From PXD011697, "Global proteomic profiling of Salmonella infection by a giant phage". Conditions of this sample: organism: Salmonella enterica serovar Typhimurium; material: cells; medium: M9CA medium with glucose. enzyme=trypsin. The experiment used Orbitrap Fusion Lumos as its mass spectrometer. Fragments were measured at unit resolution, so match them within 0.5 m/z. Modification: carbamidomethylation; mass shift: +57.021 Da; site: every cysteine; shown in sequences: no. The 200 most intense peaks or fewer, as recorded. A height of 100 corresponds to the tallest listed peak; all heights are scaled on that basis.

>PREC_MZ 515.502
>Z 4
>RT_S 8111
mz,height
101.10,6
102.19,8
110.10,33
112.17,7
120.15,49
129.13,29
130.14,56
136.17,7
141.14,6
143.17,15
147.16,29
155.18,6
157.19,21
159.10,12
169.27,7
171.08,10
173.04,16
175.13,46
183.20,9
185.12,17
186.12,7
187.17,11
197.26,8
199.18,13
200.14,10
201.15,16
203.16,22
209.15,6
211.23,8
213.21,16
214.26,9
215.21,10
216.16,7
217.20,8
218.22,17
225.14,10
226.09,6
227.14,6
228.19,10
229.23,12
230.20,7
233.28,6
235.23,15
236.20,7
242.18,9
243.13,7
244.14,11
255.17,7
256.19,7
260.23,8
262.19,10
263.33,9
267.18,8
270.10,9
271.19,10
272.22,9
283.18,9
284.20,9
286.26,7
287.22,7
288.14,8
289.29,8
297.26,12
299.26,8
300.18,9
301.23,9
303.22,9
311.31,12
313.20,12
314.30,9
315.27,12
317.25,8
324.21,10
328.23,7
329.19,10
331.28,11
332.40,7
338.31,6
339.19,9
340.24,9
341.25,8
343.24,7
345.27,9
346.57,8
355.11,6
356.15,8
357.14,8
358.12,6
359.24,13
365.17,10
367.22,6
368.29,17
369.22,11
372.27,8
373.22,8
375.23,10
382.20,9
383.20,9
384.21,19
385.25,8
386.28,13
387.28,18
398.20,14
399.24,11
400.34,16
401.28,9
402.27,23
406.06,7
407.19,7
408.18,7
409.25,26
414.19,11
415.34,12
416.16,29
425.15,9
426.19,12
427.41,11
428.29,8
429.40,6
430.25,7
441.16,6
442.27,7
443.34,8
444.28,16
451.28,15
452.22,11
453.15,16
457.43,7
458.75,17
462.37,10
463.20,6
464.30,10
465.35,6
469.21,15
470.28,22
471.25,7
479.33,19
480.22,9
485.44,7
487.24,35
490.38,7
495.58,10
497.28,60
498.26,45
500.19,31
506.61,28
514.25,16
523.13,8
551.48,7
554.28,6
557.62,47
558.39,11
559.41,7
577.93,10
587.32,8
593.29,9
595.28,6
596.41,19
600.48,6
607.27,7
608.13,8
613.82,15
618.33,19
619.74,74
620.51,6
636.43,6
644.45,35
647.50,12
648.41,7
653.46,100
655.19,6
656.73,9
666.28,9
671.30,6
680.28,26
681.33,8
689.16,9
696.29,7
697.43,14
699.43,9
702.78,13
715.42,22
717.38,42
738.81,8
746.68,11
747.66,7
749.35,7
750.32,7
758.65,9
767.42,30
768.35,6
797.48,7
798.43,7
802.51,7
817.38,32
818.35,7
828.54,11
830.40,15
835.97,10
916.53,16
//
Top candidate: TTGEHEVNFQVHSEVFAK (prob. 99%)
Modifications: none; Chemical formula: C91H135N25O30; Calculated monoisotopic mass: 2057.9807 Da; Backbone bonds with an ion: 15 of 17; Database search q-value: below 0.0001; Observed mass: 2057.979 Da
Marked peaks: 147.16 y1, 218.22 y2, 365.17 y3, 464.30 y4, 593.29 y5, 680.28 y6, 817.38 y7, 916.53 y8, 596.41 y10(2+), 653.46 y11(2+), 767.42 y13(2+), 835.97 y14(2+), 557.62 y14(3+), 619.74 y16(3+), 203.16 b2, 260.23 b3, 655.19 b6, 175.13 a2, 110.10 H immonium, 120.15 F immonium, 681.33 y6 13C, 818.35 y7 13C